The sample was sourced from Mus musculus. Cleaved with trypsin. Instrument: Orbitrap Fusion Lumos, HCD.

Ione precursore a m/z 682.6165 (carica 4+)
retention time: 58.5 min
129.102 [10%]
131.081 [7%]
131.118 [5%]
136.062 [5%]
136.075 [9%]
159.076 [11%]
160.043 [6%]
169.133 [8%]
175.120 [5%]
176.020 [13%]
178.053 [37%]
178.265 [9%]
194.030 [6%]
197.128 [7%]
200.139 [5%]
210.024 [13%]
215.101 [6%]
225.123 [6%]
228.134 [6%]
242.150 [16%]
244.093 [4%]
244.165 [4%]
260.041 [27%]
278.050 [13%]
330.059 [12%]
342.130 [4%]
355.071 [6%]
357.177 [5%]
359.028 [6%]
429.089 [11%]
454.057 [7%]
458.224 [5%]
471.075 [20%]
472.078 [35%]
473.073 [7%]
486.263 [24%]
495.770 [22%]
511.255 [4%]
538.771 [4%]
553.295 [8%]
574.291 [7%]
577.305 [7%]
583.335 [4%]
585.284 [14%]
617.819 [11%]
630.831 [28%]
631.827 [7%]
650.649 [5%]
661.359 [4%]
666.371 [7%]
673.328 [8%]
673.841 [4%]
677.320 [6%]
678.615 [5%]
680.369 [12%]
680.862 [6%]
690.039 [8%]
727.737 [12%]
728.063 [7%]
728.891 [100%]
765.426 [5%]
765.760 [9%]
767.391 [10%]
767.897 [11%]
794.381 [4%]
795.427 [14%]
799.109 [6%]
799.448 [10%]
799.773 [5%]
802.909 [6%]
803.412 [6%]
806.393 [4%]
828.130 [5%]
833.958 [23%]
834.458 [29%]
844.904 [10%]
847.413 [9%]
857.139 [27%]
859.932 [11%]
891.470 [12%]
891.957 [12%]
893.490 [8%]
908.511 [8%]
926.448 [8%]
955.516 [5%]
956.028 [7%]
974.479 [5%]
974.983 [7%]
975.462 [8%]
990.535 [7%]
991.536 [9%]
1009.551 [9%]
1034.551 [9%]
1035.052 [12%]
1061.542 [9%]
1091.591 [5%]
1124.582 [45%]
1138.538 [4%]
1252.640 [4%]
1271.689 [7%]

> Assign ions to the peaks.
175.12 -> y1+ +R | 538.77 -> y9++ | 574.29 -> y10++ +A | 630.83 -> y11++ +I | 680.37 -> y12++ +V | 728.89 -> y13++ +P | 486.26 -> y13+++ | 833.96 -> y15++ +PL | 891.47 -> y16++ +D | 955.52 -> y17++ +K | 1034.55 -> y19++ +SA | 690.04 -> y19+++ | 727.74 -> y20+++ +L | 765.43 -> y21+++ +I | 799.11 -> y22+++ +T | 828.13 -> y23+++ +S | 857.14 -> y24+++ +S | 159.08 -> b2+ +GT | 1061.54 -> b11+ | 1271.69 -> b13+ +PL | 131.08 -> a2+ | 765.76 -> y21+++ isotope | 799.45 -> y22+++ isotope | 834.46 -> y15++ isotope | 1035.05 -> y19++ isotope

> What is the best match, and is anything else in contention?
GTSSTILSAKDPLPVIASREEVEATR
Certainty: 99%
Likely interfering peptide: IQDTIEITGTFK, charge 2, m/z 683.37; its peaks: 242.15 -> b2+ | 357.18 -> b3+ | 458.22 -> b4+ | 553.30 -> y5+ | 795.43 -> y7+ | 908.51 -> y8+ | 1009.55 -> y9+ | 1124.58 -> y10+ | 1252.64 -> y11+